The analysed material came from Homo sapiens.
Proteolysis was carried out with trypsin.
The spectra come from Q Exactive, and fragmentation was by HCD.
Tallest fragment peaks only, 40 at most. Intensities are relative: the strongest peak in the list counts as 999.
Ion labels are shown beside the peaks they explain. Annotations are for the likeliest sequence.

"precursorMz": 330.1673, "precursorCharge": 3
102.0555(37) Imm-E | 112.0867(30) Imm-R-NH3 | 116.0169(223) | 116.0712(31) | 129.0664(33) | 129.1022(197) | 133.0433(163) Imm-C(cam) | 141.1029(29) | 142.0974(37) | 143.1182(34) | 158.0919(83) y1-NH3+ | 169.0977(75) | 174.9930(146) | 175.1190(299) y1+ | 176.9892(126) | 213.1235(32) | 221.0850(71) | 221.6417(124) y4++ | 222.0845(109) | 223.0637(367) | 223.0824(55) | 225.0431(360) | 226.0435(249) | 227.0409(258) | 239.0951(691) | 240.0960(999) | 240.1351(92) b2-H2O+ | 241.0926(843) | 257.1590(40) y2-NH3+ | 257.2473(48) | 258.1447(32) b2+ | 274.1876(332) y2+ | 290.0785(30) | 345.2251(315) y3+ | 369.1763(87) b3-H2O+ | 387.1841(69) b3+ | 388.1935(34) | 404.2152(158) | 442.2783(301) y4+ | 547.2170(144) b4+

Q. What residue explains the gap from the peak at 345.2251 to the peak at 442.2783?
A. The gap equals 97.0532 and corresponds to proline (P), which has a residue mass of 97.0528.

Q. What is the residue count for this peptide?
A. Number of residues: 8.

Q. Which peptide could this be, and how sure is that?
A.
1. KEEC[Carbamidomethyl]PAVR (confidence 99%)

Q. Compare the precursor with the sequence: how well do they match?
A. Compared with the calculated m/z (330.1675), the error amounts to -0.7 ppm.